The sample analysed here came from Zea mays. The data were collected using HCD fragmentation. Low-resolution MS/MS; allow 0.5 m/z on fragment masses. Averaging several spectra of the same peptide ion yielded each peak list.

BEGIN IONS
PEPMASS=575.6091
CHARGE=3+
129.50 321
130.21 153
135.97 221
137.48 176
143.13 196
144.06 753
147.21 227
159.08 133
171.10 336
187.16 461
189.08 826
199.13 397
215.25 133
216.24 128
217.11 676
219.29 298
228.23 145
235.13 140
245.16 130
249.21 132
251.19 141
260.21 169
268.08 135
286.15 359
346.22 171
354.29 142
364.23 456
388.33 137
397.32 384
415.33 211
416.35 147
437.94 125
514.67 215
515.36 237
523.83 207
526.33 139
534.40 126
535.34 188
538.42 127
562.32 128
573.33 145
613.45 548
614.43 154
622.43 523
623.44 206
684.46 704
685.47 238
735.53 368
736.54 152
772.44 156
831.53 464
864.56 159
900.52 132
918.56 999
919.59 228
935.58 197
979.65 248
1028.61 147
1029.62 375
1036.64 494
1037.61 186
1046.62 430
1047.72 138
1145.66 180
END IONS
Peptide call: DTSEFVQSFASEHLK
Chance of being right: 0.99
Modified residues: none | Formula: C76H113N19O27 | Explained intensity: 48%
Assignments:
  147.21 y(1) +K
  260.21 y(2) +L
  397.32 y(3) +H
  526.33 y(4) +E
  613.45 y(5) +S
  684.46 y(6) +A
  831.53 y(7) +F
  918.56 y(8) +S
  1046.62 y(9) +Q
  523.83 y(9)(2+)
  1145.66 y(10) +V
  573.33 y(10)(2+)
  217.11 b(2) +DT
  130.21 y(1)-NH3
  900.52 y(8)-H2O
  1028.61 y(9)-H2O
  286.15 b(3)-H2O
  415.33 b(4)-H2O
  562.32 b(5)-H2O
  189.08 a(2)
  199.13 b(2)-H2O or y(3)(2+)
  614.43 y(5) isotope
  685.47 y(6) isotope
  919.59 y(8) isotope
  1047.72 y(9) isotope